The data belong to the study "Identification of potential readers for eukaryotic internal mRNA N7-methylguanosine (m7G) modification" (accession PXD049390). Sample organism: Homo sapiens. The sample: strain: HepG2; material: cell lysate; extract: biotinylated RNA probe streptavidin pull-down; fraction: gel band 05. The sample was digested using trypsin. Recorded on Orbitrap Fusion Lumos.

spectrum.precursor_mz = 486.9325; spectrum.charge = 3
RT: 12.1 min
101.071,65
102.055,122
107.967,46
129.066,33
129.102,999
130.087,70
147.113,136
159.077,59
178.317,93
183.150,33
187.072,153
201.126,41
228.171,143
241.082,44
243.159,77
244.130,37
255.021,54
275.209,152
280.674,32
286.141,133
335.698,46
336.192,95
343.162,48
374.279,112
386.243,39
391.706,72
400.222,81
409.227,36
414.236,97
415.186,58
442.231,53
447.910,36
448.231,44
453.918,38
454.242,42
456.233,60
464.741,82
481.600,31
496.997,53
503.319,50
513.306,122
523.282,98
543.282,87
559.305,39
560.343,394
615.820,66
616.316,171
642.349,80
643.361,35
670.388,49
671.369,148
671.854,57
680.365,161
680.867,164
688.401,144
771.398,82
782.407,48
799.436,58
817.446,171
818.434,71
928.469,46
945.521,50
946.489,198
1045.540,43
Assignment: VKDAVEQ[Deamidated]QGEVKK
Est. probability: 0.99
Chemical formula: C62H107N17O23 | Monoisotopic mass: 1457.7726 Da | Matched intensity: 80% | Bond coverage: 11 of 12 | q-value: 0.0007 | Residues the ladder does not order: D3-A4
Fragment annotation:
147.113 → y1
275.209 → y2
374.279 → y3
503.319 → y4
560.343 → y5
280.674 → y5++
688.401 → y6
817.446 → y7
409.227 → y7++
946.489 → y8
523.282 → y9++
616.316 → y11++
680.365 → y12++
228.171 → b2
414.236 → b4
513.306 → b5
642.349 → b6
771.398 → b7
129.102 → y1-H2O
130.087 → y1-NH3
243.159 → y4-H2O++
670.388 → y6-H2O
671.369 → y6-NH3
335.698 → y6-H2O++
336.192 → y6-NH3++
799.436 → y7-H2O
400.222 → y7-H2O++
928.469 → y8-H2O
464.741 → y8-H2O++
671.854 → y12-NH3++
386.243 → a4
159.077 → int(DA-CO)
187.072 → int(DA)
244.130 → int(KD)
286.141 → int(DAV)
415.186 → int(DAVE)
101.071 → immonium Q
102.055 → immonium E
680.867 → y12++ isotope